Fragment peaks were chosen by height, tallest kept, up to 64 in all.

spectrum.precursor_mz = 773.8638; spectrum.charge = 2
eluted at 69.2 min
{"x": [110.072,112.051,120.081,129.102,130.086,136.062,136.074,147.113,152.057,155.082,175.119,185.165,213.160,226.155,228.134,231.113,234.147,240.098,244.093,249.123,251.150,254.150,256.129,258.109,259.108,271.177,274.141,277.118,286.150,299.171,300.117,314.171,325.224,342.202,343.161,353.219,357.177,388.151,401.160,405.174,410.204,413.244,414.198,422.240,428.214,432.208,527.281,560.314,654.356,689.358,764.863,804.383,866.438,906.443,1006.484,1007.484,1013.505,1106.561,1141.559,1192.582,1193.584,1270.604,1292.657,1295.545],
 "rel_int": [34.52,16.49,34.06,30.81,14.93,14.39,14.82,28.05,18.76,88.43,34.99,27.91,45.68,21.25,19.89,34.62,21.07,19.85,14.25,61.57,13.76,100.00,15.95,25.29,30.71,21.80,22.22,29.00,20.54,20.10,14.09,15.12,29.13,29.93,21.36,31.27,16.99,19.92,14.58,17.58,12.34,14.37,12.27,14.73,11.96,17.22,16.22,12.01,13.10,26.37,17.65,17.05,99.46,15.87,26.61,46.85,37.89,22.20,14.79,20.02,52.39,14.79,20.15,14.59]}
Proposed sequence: EFEQFPDRYTSK
Confidence: 99%
PTMs: none
Chemical formula: C70H99N17O23
Calculated mass: 1545.7100 Da
Mass error: +2.0 ppm
Cleavages seen: 7 of 11
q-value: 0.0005
Neutral mass: 1545.713 Da
Fragment matches:
- y1, 147.113
- y2, 234.147
- y5, 654.356
- y7, 866.438
- y8, 1013.505
- y9, 1141.559
- y10, 1270.604
- b2, 277.118
- y1-H2O, 129.102
- y1-NH3, 130.086
- b2-H2O, 259.108
- b3-H2O, 388.151
- a2, 249.123
- precursor-H2O++, 764.863
- int(FEQ), 405.174
- F immonium, 120.081
- Y immonium, 136.074

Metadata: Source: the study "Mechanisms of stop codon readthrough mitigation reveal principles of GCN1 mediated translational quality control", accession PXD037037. The study's record names Caenorhabditis elegans and Homo sapiens. The peptides result from digestion with trypsin. The instrument in this experiment was Q Exactive HF; ions were fragmented by HCD.